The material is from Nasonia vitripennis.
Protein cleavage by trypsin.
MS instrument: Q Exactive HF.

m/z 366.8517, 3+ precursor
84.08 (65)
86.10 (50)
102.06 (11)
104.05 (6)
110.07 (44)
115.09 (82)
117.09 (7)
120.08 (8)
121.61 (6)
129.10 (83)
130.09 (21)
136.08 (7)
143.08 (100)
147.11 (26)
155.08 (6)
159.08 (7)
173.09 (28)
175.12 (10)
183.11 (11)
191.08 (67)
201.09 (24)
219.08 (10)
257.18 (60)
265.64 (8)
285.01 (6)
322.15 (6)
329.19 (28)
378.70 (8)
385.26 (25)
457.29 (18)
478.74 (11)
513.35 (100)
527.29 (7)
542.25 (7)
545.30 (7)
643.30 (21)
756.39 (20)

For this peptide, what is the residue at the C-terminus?
The residue is lysine (K).

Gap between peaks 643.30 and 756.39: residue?
The residue matching the gap of 113.09 is leucine or isoleucine (L/I), residue mass 113.08.

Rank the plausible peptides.
AAAEITHEEK
Estimated confidence: 99%

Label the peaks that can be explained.
immonium K-NH3 = 84.08; immonium L/I = 86.10; immonium E = 102.06; immonium H = 110.07; a2 = 115.09; y1-H2O = 129.10; y1-NH3 = 130.09; b2 = 143.08; y1 = 147.11; y5++ = 322.15; y6++ = 378.70; y8++ = 478.74; y4 = 542.25; y5 = 643.30; y6 = 756.39

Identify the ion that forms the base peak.
m/z 143.08: b2, the first 2 residues (AA), charge 1+.

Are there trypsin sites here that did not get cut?
Count: 0.

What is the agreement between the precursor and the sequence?
The calculated value is m/z 366.8524, and the resulting error is -1.8 ppm.

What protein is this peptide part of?
UBX domain-containing protein 4 (A0A7M7G2K5), residues 178 to 187 (other genes whose proteins hold it: 1).